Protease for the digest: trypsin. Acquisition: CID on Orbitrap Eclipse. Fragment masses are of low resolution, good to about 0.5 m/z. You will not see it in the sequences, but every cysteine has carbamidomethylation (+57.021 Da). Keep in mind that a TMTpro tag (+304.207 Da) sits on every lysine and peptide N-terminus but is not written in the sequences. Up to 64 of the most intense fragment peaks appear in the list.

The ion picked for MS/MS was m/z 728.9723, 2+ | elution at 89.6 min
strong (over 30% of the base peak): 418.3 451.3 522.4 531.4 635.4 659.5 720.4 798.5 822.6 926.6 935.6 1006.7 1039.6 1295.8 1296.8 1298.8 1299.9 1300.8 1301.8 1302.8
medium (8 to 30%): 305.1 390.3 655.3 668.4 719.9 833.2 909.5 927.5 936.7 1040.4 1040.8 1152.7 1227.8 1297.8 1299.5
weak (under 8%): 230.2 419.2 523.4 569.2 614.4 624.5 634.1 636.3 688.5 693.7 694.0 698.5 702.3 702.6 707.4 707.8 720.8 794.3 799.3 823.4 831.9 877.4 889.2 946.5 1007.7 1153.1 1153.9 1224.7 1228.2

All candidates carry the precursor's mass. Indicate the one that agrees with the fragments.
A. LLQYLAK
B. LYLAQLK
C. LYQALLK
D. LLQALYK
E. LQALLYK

A. Compare the matched b and y ions: 12 for A, 5 for B, 4 for C, 9 for D and 5 for E.

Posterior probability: 99%
Peaks accounted for: 390.3 (a_1), 418.3 (b_1), 419.2 (b_1 M+1), 451.3 (y_1), 522.4 (y_2), 523.4 (y_2 M+1), 531.4 (b_2), 635.4 (y_3), 636.3 (y_3 M+1), 659.5 (b_3), 720.4 (precursor-H2O 2+), 798.5 (y_4), 799.3 (y_4 M+1), 822.6 (b_4), 823.4 (b_4 M+1), 909.5 (y_5-NH3), 926.6 (y_5), 927.5 (y_5 M+1), 935.6 (b_5), 936.7 (b_5 M+1), 1006.7 (b_6), 1007.7 (b_6 M+1), 1039.6 (y_6)